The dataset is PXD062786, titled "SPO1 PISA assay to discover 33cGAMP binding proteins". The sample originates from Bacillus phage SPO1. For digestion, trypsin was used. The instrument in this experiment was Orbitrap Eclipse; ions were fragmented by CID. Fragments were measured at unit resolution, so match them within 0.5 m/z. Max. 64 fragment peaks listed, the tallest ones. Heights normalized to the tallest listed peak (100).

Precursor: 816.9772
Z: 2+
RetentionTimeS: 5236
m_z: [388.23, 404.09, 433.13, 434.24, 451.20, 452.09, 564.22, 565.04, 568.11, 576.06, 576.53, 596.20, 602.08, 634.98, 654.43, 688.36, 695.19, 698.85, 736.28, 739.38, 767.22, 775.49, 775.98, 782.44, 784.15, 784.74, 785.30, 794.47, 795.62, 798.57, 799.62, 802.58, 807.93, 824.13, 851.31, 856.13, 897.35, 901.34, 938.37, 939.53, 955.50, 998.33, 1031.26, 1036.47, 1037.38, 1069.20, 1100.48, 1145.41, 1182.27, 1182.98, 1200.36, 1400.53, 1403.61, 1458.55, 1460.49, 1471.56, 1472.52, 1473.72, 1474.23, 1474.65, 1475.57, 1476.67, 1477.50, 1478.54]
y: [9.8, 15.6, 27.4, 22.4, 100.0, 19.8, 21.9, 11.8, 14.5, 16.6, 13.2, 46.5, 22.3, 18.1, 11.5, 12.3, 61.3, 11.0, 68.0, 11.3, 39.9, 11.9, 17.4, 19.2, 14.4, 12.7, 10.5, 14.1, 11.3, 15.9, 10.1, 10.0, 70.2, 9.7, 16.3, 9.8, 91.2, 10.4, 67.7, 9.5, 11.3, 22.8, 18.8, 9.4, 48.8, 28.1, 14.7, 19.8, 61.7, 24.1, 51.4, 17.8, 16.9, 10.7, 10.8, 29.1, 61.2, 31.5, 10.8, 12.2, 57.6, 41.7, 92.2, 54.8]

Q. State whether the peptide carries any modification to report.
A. Reportable modification: yes; a TMTpro tag on the N-terminus and a TMTpro tag on K9.

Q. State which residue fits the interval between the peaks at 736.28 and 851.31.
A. A gap of 115.03 fits aspartate (D), residue mass 115.03.

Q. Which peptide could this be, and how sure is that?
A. [TMTpro]-QYVSDTALK[TMTpro], probability 99%

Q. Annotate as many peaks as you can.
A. 433.13 -> b_1; 451.20 -> y_1; 452.09 -> y_1 M+1; 564.22 -> y_2; 568.11 -> a_2; 596.20 -> b_2; 695.19 -> b_3; 736.28 -> y_4; 807.93 -> precursor-H2O++; 851.31 -> y_5; 897.35 -> b_5; 938.37 -> y_6; 939.53 -> y_6 M+1; 998.33 -> b_6; 1037.38 -> y_7; 1200.36 -> y_8